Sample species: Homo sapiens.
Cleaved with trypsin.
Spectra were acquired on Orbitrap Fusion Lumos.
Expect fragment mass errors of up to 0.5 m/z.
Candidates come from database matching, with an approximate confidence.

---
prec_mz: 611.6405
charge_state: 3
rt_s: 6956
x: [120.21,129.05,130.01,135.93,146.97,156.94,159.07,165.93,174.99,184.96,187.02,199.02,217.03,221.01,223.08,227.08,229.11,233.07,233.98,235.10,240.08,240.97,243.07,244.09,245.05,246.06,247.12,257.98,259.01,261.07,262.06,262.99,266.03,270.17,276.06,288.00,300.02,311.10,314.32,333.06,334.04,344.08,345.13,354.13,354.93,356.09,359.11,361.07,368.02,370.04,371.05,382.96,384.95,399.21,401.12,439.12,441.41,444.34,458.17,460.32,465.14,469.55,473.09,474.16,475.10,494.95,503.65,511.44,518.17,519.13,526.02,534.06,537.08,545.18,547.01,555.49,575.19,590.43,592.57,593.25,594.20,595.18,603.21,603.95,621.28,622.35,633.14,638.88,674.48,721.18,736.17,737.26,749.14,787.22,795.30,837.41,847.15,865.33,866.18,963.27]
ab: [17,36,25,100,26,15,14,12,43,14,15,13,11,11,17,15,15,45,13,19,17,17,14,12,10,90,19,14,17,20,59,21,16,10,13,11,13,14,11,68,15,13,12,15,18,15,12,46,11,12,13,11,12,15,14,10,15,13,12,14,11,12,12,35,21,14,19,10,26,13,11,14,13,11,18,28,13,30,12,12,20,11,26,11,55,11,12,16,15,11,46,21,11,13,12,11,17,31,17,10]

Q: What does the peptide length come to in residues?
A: Residue count: 15.

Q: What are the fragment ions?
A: 135.93 is imm Y; 174.99 is y_1; 233.07 is a_2; 243.07 is b_2-H2O; 246.06 is y_2; 261.07 is b_2; 344.08 is y_3-NH3; 361.07 is y_3; 474.16 is y_4; 518.17 is b_4; 621.28 is y_5; 622.35 is y_5 isotope; 736.17 is y_6; 737.26 is y_6 isotope; 865.33 is y_7; 866.18 is y_7 isotope

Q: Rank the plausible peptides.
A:
* IFKELSSYEDFLDAR - 0.99

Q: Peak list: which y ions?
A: y1, y2, y3, y4, y5, y6 and y7.

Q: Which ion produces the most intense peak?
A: Assignment for m/z 135.93: imm Y, i.e. the immonium ion of tyrosine.

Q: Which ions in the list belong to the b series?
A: b2 and b4.